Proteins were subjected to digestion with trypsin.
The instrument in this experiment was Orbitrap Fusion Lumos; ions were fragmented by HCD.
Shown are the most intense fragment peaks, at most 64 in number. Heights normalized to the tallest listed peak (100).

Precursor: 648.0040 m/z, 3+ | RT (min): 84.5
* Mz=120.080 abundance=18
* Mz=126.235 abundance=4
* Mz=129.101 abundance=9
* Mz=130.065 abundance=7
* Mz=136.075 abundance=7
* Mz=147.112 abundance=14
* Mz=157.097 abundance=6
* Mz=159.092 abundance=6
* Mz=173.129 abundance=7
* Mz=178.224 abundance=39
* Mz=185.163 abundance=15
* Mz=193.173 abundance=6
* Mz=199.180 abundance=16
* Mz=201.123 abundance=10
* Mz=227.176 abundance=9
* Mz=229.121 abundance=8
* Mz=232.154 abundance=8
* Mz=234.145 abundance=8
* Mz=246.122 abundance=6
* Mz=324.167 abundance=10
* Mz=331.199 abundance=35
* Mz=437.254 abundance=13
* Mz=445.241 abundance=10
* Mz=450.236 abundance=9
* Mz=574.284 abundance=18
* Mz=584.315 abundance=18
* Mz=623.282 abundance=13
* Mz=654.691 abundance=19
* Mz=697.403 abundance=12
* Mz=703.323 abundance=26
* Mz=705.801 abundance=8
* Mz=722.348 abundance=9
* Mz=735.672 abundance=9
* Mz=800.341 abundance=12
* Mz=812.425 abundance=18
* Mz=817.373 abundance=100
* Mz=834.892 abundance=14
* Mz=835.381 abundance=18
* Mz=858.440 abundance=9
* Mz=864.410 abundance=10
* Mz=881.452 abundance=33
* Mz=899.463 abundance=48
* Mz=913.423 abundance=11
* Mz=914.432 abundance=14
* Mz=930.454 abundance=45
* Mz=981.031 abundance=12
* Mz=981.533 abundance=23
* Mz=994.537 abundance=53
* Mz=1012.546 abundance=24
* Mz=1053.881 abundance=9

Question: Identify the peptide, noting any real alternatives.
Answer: SVHLFIDSLLNEENPSK (99%)

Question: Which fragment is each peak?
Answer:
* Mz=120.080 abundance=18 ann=F immonium
* Mz=126.235 abundance=4 ann=n/a
* Mz=129.101 abundance=9 ann=y1-H2O
* Mz=130.065 abundance=7 ann=n/a
* Mz=136.075 abundance=7 ann=n/a
* Mz=147.112 abundance=14 ann=y1
* Mz=157.097 abundance=6 ann=y3-H2O++
* Mz=159.092 abundance=6 ann=n/a
* Mz=173.129 abundance=7 ann=SL-CO internal
* Mz=178.224 abundance=39 ann=n/a
* Mz=185.163 abundance=15 ann=n/a
* Mz=193.173 abundance=6 ann=n/a
* Mz=199.180 abundance=16 ann=LL-CO internal
* Mz=201.123 abundance=10 ann=SL internal
* Mz=227.176 abundance=9 ann=LL internal
* Mz=229.121 abundance=8 ann=ID internal
* Mz=232.154 abundance=8 ann=n/a
* Mz=234.145 abundance=8 ann=y2
* Mz=246.122 abundance=6 ann=n/a
* Mz=324.167 abundance=10 ann=b3
* Mz=331.199 abundance=35 ann=y3
* Mz=437.254 abundance=13 ann=b4
* Mz=445.241 abundance=10 ann=y4
* Mz=450.236 abundance=9 ann=b8++
* Mz=574.284 abundance=18 ann=y5
* Mz=584.315 abundance=18 ann=b5
* Mz=623.282 abundance=13 ann=n/a
* Mz=654.691 abundance=19 ann=n/a
* Mz=697.403 abundance=12 ann=b6
* Mz=703.323 abundance=26 ann=y6
* Mz=705.801 abundance=8 ann=n/a
* Mz=722.348 abundance=9 ann=n/a
* Mz=735.672 abundance=9 ann=n/a
* Mz=800.341 abundance=12 ann=y7-NH3
* Mz=812.425 abundance=18 ann=b7
* Mz=817.373 abundance=100 ann=y7
* Mz=834.892 abundance=14 ann=n/a
* Mz=835.381 abundance=18 ann=n/a
* Mz=858.440 abundance=9 ann=n/a
* Mz=864.410 abundance=10 ann=n/a
* Mz=881.452 abundance=33 ann=b8-H2O
* Mz=899.463 abundance=48 ann=b8
* Mz=913.423 abundance=11 ann=y8-NH3
* Mz=914.432 abundance=14 ann=n/a
* Mz=930.454 abundance=45 ann=y8
* Mz=981.031 abundance=12 ann=n/a
* Mz=981.533 abundance=23 ann=n/a
* Mz=994.537 abundance=53 ann=b9-H2O
* Mz=1012.546 abundance=24 ann=b9
* Mz=1053.881 abundance=9 ann=n/a

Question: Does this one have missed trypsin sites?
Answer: It has none.

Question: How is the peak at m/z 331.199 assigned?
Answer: m/z 331.199, ion y3, the last 3 residues (PSK), charge 1+.

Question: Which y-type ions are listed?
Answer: y1, y2, y3, y4, y5, y6, y7 and y8.

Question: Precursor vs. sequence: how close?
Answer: Using the theoretical m/z of 648.0021, one obtains an error of +3.0 ppm.